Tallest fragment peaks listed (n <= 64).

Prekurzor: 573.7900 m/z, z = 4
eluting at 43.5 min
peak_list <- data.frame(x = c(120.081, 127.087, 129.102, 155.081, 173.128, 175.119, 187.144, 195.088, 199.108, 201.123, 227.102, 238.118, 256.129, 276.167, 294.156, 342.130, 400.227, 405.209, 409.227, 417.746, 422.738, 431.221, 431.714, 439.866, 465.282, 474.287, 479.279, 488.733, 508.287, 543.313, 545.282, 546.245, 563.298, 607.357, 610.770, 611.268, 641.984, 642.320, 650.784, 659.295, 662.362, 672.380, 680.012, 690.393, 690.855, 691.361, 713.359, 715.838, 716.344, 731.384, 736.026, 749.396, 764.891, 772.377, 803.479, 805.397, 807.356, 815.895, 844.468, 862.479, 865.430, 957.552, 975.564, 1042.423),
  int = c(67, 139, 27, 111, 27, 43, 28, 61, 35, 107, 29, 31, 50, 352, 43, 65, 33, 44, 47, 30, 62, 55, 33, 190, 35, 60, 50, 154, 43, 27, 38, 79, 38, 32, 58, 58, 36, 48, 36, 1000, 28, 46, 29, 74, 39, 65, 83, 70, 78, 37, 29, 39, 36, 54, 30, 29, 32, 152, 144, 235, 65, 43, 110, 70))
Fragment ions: 127.087 = a2, 155.081 = b2, 173.128 = internal-SL-28, 175.119 = y1, 195.088 = internal-GH, 199.108 = internal-PT, 201.123 = internal-SL, 227.102 = internal-PE, 238.118 = b3-18, 256.129 = b3, 276.167 = y2, 294.156 = internal-GHV, 342.130 = internal-PEN[Deamidated], 405.209 = y3, 422.738 = b9-18^2+, 431.221 = y6^2+, 439.866 = y10^3+, 479.279 = b10-18^2+, 488.733 = y7^2+, 545.282 = b6-18, 546.245 = y8^2+, 563.298 = b6, 610.770 = y9^2+, 611.268 = y9^2+ iso1, 641.984 = y16^3+, 642.320 = y16^3+ iso1, 650.784 = y10-17^2+, 659.295 = y10^2+, 662.362 = b7, 713.359 = y18^3+, 715.838 = y11^2+, 716.344 = y11^2+ iso1, 731.384 = b8-18, 749.396 = b8, 772.377 = y12^2+, 815.895 = y13^2+, 844.468 = b9-18, 862.479 = b9, 865.430 = y14^2+, 957.552 = b10-18, 975.564 = b10
Suggested sequence: GPTLGHVSLLPEN[Deamidated]DRWNETR (highly likely)
Modified residues: deamidation on N13 | Share of listed intensity explained: 82% | Bonds covered: 15 of 19 | Species: Homo sapiens | Order taken from the database: G1-P2, G5-H6, R15-N17

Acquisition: The sample was taken from Homo sapiens. The peptides come from proteins digested with trypsin. For these spectra the fragmentation method was HCD.